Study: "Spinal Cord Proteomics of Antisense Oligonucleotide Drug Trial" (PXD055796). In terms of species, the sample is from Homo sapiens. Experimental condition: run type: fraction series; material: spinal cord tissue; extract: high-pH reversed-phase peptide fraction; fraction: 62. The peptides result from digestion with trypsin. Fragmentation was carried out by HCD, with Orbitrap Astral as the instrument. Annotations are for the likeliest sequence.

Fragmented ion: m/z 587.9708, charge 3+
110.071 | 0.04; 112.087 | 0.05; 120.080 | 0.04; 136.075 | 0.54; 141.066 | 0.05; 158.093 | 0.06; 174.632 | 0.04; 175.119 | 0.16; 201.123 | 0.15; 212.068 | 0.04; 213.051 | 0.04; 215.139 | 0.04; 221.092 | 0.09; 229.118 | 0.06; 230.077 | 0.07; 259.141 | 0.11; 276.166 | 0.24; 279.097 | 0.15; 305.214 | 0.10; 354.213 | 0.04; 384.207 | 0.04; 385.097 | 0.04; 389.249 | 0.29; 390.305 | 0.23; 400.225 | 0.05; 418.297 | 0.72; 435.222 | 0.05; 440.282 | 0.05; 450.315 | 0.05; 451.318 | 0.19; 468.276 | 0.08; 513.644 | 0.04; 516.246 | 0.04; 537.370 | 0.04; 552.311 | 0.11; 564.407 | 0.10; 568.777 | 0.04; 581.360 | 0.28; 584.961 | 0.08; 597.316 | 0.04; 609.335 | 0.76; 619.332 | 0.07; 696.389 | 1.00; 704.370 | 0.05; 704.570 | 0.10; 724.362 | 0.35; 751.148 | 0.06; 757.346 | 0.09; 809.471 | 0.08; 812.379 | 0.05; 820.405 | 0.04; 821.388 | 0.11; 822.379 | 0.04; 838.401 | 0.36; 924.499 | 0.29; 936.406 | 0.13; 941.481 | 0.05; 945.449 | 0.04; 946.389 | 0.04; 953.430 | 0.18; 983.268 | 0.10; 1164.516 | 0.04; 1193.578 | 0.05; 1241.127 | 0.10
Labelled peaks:
175.119 y1
276.166 y2
389.249 y3
552.311 y4
609.335 y5
724.362 y6
838.401 y7
953.430 y8
418.297 b1
581.360 b2
696.389 b3
809.471 b4
924.499 b5
158.093 y1-NH3
259.141 y2-NH3
936.406 y8-NH3
1164.516 y10-NH3
390.305 a1
201.123 internal-DL-CO
215.139 internal-IT
221.092 internal-GY
229.118 internal-DL
230.077 internal-DN
279.097 internal-YD
435.222 internal-GYIT
112.087 imm(R-NH3)
136.075 imm(Y)
305.214 cleaved tag
Rank 1: [TMTpro]-LYDLDNDGYITR
Probability correct: 99%
Modified residues: a TMTpro tag on the N-terminus; Elemental formula: C72[13C]7H121N17[15N]2O26; Calculated mass: 1760.8906 Da; Mass error: +0.0 ppm; Explained intensity: 76%; Bonds covered: 11 of 11; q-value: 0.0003; Protein's organism: Homo sapiens; Measured neutral mass: 1760.891 Da